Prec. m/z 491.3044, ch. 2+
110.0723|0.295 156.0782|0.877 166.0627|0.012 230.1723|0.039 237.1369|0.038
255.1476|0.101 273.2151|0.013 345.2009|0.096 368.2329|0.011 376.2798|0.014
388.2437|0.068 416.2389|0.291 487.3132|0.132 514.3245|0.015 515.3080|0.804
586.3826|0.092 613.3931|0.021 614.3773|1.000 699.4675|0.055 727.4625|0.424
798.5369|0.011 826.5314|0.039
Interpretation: [+229.1629]-DAVVLVH
Conf.: 99%
Modified residues: a TMT 6/10/11-plex tag on the N-terminus
Formula: C42[13C]4H77N10[15N]O12
Error: +8.6 ppm
Explained intensity: 98%
Cleavages seen: 6 of 6
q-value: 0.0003
Source protein: Rhodanese domain protein (Dhaf_1513, B8FP40)
Organism: Desulfitobacterium hafniense
Neutral mass: 980.594 Da
Specificity: one end was not made by the enzyme
Marked peaks:
y1 +H: 156.0782
y2 +V: 255.1476
y3 +L: 368.2329
b1 +[+229.1629]-D: 345.2009
b2 +A: 416.2389
b3 +V: 515.3080
b4 +V: 614.3773
b5 +L: 727.4625
b6 +V: 826.5314
y2-H2O: 237.1369
a2: 388.2437
a3: 487.3132
a4: 586.3826
a5: 699.4675
a6: 798.5369
immonium H: 110.0723
cleaved tag: 230.1723

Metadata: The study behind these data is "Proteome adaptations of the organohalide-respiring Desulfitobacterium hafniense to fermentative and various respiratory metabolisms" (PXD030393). The sample derives from Desulfitobacterium hafniense DCB-2. Experimental condition: strain: DCB-2; material: cells; extract: OFF-Gel peptide fraction; fraction: 02. The proteins were cleaved with trypsin. Acquisition details: instrument Orbitrap Fusion Lumos, fragmentation HCD.